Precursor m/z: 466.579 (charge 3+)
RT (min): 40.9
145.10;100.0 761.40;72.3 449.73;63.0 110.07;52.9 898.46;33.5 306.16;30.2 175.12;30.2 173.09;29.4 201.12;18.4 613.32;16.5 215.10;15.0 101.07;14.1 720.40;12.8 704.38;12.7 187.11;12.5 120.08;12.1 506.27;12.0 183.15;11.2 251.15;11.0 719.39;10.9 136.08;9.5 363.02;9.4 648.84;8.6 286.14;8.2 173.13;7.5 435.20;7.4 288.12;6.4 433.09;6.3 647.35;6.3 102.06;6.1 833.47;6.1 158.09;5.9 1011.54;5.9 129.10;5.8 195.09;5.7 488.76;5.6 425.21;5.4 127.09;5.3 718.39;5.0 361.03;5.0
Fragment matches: y1+ 175.12, y2+ 306.16, y3+ 435.20, y5+ 647.35, y6+ 704.38, y7+ 761.40, y8+ 898.46, y8++ 449.73, y9+ 1011.54, y9++ 506.27, y11++ 613.32, y12++ 648.84, b2+ 173.09, b3+ 288.12, y1-NH3+ 158.09, a2+ 145.10, internal DV-CO 187.11, internal HG 195.09, internal DV 215.10, internal LH 251.15, internal ADV 286.14, E immonium 102.06, H immonium 110.07
Match: TADVLHGGLVEMR
Match confidence: confident
Also possible: nothing close
Chemical formula: C59H100N18O19S
Theoretical neutral mass: 1396.7133 Da
Intensity explained: 79%
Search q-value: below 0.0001
Source protein: DNA-directed DNA polymerase (FRAAL0612, Q0RT17)
Protein positions: 333-345
Precursor neutral mass: 1396.715 Da

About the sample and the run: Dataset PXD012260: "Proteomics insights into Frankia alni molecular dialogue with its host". The analysed material came from Frankia alni ACN14a. Sample conditions: strain: ACN14a. The digesting enzyme was trypsin. The peptides were measured on Q Exactive.